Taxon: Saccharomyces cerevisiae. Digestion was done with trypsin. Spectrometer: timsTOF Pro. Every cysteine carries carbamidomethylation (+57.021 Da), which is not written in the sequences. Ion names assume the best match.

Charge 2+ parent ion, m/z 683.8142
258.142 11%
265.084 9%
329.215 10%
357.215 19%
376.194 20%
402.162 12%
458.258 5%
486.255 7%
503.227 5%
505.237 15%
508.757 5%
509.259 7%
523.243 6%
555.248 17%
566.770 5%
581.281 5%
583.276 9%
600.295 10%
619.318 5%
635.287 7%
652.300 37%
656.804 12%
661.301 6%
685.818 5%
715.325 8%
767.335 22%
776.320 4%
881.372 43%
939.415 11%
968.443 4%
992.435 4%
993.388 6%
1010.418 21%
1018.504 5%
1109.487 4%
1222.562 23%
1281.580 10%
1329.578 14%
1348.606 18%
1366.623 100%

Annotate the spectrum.
1366.62 → parent
881.37 → y7
652.30 → y5
1222.56 → y10
767.34 → y6
1010.42 → y8
376.19 → y3
357.22 → b4
555.25 → y9 2+
505.24 → y4
258.14 → b3
600.30 → b6
329.22 → a4
583.28 → b6-NH3
715.33 → b7
486.26 → b5
635.29 → y5-NH3
993.39 → y8-NH3
458.26 → a5
1109.49 → y9

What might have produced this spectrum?
#1 SGIVENDFENRS (firm, 99%)

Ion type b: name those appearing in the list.
b3, b4, b5, b6 and b7.

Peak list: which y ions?
y3, y4, y5, y6, y7, y8, y9 and y10.

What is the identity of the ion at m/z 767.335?
Ion y6 is the peak at m/z 767.335: the last 6 residues (DFENRS), charge 1+.

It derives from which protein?
Oligomycin resistance ATP-dependent permease YOR1 (YOR1, P53049), residues 1466 to 1477.